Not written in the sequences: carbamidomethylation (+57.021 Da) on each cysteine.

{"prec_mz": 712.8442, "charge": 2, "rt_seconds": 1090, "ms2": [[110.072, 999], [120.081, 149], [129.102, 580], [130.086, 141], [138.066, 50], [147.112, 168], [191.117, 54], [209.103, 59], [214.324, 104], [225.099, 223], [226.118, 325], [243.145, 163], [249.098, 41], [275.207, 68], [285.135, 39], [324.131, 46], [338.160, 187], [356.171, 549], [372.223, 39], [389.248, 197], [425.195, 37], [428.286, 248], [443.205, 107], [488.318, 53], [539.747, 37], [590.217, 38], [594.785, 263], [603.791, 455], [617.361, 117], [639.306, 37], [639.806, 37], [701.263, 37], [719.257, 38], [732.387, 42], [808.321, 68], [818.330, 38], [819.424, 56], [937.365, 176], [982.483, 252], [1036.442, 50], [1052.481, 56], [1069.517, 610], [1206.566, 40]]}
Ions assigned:
147.112 y1
275.207 y2
389.248 y3
488.318 y4
617.361 y5
732.387 y6
819.424 y7
982.483 y8
1069.517 y9
1206.566 y10
603.791 y10^2
639.306 y11^2
356.171 b3
443.205 b4
808.321 b7
937.365 b8
1036.442 b9
129.102 y1-H2O
130.086 y1-NH3
372.223 y3-NH3
1052.481 y9-NH3
594.785 y10-H2O^2
338.160 b3-H2O
425.195 b4-H2O
191.117 a2
209.103 int(AH)
225.099 int(HS)
243.145 int(NK)
110.072 Imm-H
120.081 Imm-F
639.806 y11^2 13C
First choice: FAHSYSDEVNKK [99%]
Chemical formula: C63H93N17O21 | Error: +0.5 ppm | Backbone bonds with an ion: 11 of 11 | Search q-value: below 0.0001 | Protein's organism: Dreissena polymorpha | Order not shown by the fragments: none

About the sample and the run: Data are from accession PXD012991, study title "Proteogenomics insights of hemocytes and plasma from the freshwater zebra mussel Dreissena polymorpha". The specimen is from Dreissena polymorpha. The digesting enzyme was trypsin. Instrument for these spectra: Q Exactive.